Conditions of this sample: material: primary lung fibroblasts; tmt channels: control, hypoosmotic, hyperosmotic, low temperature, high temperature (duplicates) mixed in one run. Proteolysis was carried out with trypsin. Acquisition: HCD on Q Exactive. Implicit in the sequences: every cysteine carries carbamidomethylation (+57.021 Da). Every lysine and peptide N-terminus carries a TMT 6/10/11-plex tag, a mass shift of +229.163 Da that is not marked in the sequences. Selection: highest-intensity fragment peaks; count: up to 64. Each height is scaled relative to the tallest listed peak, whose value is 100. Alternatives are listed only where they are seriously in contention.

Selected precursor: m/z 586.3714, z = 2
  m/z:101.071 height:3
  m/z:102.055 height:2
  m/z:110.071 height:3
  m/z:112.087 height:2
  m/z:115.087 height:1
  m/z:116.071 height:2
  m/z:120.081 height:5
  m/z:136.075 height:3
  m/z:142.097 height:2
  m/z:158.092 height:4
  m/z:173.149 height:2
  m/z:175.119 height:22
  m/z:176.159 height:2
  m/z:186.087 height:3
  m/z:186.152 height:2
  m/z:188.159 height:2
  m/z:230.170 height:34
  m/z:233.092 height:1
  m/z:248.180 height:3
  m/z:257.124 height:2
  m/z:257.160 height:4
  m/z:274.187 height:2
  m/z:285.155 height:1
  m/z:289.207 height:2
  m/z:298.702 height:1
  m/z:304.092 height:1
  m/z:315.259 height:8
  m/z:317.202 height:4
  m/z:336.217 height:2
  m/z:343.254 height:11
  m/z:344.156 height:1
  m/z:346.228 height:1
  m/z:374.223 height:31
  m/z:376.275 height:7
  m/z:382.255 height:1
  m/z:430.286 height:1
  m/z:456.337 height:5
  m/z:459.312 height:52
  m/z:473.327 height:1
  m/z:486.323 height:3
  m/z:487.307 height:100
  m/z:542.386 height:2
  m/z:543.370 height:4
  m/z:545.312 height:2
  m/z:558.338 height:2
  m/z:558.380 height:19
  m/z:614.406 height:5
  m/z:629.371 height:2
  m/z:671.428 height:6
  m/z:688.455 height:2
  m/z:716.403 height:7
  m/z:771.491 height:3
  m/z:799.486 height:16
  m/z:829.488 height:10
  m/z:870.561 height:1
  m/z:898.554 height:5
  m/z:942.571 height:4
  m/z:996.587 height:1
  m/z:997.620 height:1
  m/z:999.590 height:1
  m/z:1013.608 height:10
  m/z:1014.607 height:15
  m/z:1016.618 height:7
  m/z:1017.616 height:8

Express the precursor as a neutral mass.
That works out to 1170.728 Da: (m/z − 1.00728) × 2.

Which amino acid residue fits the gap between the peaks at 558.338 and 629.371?
The interval measures 71.033 and matches alanine (A), residue mass 71.037.

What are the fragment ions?
  175.119 y1 +R
  274.187 y2 +V
  558.338 y5 +GQV
  629.371 y6 +A
  716.403 y7 +S
  829.488 y8 +L
  343.254 b1 +L
  456.337 b2 +L
  543.370 b3 +S
  614.406 b4 +A
  671.428 b5 +G
  799.486 b6 +Q
  898.554 b7 +V
  997.620 b8 +V
  158.092 y1-NH3
  257.160 y2-NH3
  315.259 a1
  771.491 a6
  870.561 a7
  257.124 int AGQ
  285.155 int GQV
  344.156 int SAGQ
  101.071 imm Q
  112.087 imm R-NH3
  230.170 tag ion

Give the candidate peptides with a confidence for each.
1. LLSAGQVVR (almost certain)

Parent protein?
Hemicentin-1 (Hmcn1, D3YXG0), residues 3390 to 3398.

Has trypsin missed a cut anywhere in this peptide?
The peptide contains none.

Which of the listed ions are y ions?
y1, y2, y5, y6, y7 and y8.